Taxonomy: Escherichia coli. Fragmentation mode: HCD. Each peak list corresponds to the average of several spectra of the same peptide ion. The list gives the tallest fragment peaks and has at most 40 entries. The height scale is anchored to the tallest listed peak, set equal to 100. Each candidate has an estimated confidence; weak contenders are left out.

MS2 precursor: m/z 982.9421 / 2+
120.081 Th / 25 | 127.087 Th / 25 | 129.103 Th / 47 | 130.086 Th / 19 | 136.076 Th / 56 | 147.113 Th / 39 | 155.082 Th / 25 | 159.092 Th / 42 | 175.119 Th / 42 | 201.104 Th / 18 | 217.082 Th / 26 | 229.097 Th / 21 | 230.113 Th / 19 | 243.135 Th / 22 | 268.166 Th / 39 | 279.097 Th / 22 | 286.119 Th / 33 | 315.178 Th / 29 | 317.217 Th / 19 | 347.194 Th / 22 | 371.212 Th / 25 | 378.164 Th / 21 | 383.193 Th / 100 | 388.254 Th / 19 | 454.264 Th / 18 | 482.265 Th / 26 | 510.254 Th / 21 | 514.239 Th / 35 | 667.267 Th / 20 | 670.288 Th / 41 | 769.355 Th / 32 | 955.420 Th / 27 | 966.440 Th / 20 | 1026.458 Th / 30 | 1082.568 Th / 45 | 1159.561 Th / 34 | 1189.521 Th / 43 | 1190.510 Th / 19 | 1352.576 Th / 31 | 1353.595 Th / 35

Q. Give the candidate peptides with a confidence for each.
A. {"MPGLDVYYAADVC[Carbamidomethyl]YAEK": "99%"}

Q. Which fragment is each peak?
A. 129.103 [y1-H2O], 130.086 [y1-NH3], 136.076 [imm. Y], 147.113 [y1], 201.104 [a2], 229.097 [b2], 268.166 [PGL internal], 286.119 [b3], 347.194 [y3], 378.164 [DVY internal], 383.193 [PGLD internal], 482.265 [PGLDV internal], 510.254 [y4], 514.239 [b5], 670.288 [y5], 769.355 [y6], 955.420 [y8], 1026.458 [y9], 1189.521 [y10], 1190.510 [y10 isotope], 1352.576 [y11], 1353.595 [y11 isotope]

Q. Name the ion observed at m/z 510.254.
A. The m/z 510.254 peak is y4, meaning the last 4 residues (YAEK), charge 1+.

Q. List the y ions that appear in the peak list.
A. y1, y3, y4, y5, y6, y8, y9, y10 and y11.

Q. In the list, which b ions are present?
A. b2, b3 and b5.